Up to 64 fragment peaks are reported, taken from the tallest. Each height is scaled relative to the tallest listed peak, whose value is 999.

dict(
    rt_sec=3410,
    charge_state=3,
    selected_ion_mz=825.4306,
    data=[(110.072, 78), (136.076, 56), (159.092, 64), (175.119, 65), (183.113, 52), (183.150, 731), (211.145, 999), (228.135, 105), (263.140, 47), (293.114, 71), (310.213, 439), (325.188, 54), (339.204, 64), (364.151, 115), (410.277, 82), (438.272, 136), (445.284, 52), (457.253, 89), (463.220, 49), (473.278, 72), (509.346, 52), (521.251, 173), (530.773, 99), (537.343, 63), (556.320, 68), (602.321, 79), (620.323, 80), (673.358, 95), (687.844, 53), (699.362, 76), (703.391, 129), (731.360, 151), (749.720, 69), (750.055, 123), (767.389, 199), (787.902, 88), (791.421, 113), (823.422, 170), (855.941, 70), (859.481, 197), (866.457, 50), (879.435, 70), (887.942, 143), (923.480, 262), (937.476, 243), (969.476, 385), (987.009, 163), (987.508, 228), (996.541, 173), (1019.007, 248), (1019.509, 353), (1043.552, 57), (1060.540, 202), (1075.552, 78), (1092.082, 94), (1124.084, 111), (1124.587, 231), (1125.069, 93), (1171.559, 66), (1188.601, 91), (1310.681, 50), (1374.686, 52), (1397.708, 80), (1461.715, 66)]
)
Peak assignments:
mz,ion
175.119,y1
521.251,y5
620.323,y6
767.389,y7
866.457,y8
923.480,y9
1060.540,y10
530.773,y10^2
1188.601,y11
1374.686,y12
687.844,y12^2
1461.715,y13
731.360,y13^2
787.902,y14^2
823.422,y15^2
887.942,y16^2
969.476,y17^2
1019.007,y18^2
1075.552,y19^2
1124.084,y20^2
749.720,y20^3
228.135,b3
325.188,b4
438.272,b5
537.343,b6
457.253,y5-CH4SO
556.320,y6-CH4SO
703.391,y7-CH4SO
859.481,y9-CH4SO
996.541,y10-CH4SO
1310.681,y12-CH4SO
699.362,y13-CH4SO^2
791.421,y15-CH4SO^2
855.941,y16-CH4SO^2
879.435,y16-NH3^2
937.476,y17-CH4SO^2
987.009,y18-CH4SO^2
1043.552,y19-CH4SO^2
1092.082,y20-CH4SO^2
1397.708,b13-NH3
410.277,a5
509.346,a6
310.213,internal-VPL
364.151,internal-YEA
463.220,internal-VYEA
473.278,internal-PLVY
602.321,internal-PLVYE
673.358,internal-PLVYEA
110.072,Imm-H
136.076,Imm-Y
159.092,Imm-W
750.055,y20^3 iso1
987.508,y18-CH4SO^2 iso1
1019.509,y18^2 iso1
1124.587,y20^2 iso1
Match: AGVPLVYEALSWQHGVFVGAAM(ox)R
Confidence in the match: 0.99
Modified residues: oxidation on M22; Molecular formula: C114H172N30O30S; Calculated mass: 2473.2576 Da; Mass error: +5.0 ppm; Bond coverage: 17 of 22; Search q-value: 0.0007; Measured neutral mass: 2473.270 Da; Order not shown by the fragments: A1-V3, G19-M22

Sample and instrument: Sample: Homo sapiens. Protease for the digest: trypsin. Fragmentation: HCD; instrument: Q Exactive.